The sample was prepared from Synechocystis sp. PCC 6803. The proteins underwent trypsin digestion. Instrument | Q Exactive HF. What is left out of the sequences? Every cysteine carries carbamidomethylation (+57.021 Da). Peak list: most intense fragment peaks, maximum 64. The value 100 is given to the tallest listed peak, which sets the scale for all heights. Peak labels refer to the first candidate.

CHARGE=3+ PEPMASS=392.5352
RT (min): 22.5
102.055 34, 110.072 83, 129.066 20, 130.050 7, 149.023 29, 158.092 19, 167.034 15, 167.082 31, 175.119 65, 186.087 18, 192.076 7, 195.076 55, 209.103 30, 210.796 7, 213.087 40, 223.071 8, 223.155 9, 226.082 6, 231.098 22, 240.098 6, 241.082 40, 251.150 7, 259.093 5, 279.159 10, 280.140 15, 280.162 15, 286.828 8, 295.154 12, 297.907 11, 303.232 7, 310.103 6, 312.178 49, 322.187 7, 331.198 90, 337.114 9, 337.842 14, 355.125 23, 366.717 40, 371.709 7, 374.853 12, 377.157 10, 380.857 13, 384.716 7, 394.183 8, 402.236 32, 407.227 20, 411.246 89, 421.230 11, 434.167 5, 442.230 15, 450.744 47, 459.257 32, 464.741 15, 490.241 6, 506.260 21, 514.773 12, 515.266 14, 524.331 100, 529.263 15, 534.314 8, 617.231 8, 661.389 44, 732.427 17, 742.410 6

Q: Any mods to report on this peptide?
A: Modifications to report: none.

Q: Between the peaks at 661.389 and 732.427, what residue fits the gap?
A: Taking the difference yields 71.038, in agreement with alanine (A), residue mass 71.037.

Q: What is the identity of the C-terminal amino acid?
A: The residue is arginine (R).

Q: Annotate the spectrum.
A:
175.119,y1
312.178,y2
411.246,y3
524.331,y4
661.389,y5
331.198,y5++
732.427,y6
366.717,y6++
402.236,y7++
459.257,y8++
259.093,b2
158.092,y1-NH3
295.154,y2-NH3
450.744,y8-NH3++
514.773,y9-H2O++
515.266,y9-NH3++
241.082,b2-H2O
355.125,b3-H2O
102.055,a1
231.098,a2
186.087,internal NA
209.103,internal AH
223.155,internal HI-CO
251.150,internal HI
280.140,internal AAH
322.187,internal AHI
394.183,internal NAAH
110.072,imm. H

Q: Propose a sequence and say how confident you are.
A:
1) EENAAHIVHR [high, 99%]

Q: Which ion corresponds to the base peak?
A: m/z 524.331: y4, the last 4 residues (IVHR), charge 1+.

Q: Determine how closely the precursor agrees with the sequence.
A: The calculated m/z is 392.5354, so the error is -0.5 ppm.